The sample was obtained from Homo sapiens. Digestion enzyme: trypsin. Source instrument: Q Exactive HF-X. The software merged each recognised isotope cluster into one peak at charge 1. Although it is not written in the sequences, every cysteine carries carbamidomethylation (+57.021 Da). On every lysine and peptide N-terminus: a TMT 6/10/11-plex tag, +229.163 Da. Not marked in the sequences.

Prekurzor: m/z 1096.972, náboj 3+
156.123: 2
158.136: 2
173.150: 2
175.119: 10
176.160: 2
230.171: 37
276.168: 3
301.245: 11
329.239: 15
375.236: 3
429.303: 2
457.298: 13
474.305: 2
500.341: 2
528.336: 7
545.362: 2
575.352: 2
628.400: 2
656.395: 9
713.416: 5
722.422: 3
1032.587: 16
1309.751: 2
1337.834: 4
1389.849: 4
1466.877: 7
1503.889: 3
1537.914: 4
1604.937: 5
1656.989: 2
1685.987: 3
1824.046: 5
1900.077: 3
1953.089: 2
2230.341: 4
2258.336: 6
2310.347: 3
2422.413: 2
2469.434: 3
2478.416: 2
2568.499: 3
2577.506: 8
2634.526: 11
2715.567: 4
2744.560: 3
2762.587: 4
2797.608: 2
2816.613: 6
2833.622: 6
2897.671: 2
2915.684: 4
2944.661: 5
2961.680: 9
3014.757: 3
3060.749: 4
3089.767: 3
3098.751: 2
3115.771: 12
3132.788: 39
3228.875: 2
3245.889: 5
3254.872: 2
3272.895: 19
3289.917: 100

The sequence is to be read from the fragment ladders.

Precursor (3+) at m/z 1096.972: neutral mass 3287.894 Da.

y ions in order from the C-terminus, measured from water plus a proton (19.018):
y1 175.119: +156.101 = R
y2 276.168: +101.049 = T
y3 375.236: +99.068 = V
y4 474.305: +99.069 = V
y5 575.352: +101.047 = T
y6 722.422: +147.070 = F
y? 1032.587: +310.165 = an open gap
y? 1389.849: +357.262 = K(+229.16)
y? 1503.889: +114.040 = N
y? 1604.937: +101.048 = T
y? 2422.413: +817.476 = an open gap
MH+ - last y ion: 866.49 = an open gap

From a start of one proton (1.007), the b ions read from the N-terminal end:
b1 329.239: +328.232 = V with the terminal +229.16
b2 457.298: +128.059 = Q
b3 528.336: +71.038 = A
b4 656.395: +128.059 = Q
b5 713.416: +57.021 = G
b? 1337.834: +624.418 = an open gap
b? 1466.877: +129.043 = E
b? 1537.914: +71.037 = A
b? 1900.077: +362.163 = an open gap

Joining the ladders at b 713.416 and y 2422.413: 154.08 = a gap (could be G + P, in either order)
Joining the ladders at b 1337.834 and y 2422.413: 470.34 = a gap (could be K(+229.16) + L/I, in either order)
Joining the ladders at b 1537.914 and y 1604.937: 147.06 = F

These singly charged ions give only part of the sequence: VQAQG<154.08><470.34>EAFTNK<310.165>FTVVTR.

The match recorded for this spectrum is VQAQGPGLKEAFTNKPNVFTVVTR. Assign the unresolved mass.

PG weighs 154.074, for the gap of 154.08.
LK[+229.1629] weighs 470.342, for the gap of 470.34.
PNV weighs 310.164, for the gap of 310.165.
The peptide's calculated mass is 3287.896 Da.

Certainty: near certain
Annotated peaks:
- 175.119: y1
- 230.171: intact tag
- 276.168: y2
- 301.245: a1
- 329.239: b1
- 375.236: y3
- 429.303: a2
- 457.298: b2
- 474.305: y4
- 500.341: a3
- 528.336: b3
- 575.352: y5
- 628.400: a4
- 656.395: b4
- 713.416: b5
- 722.422: y6
- 1032.587: y9
- 1337.834: b9
- 1389.849: y10
- 1466.877: b10
- 1503.889: y11
- 1537.914: b11
- 1604.937: y12
- 1900.077: b14
- 2422.413: y17
- 2744.560: y21-NH3
- 2797.608: b20-H2O
- 2897.671: b21-NH3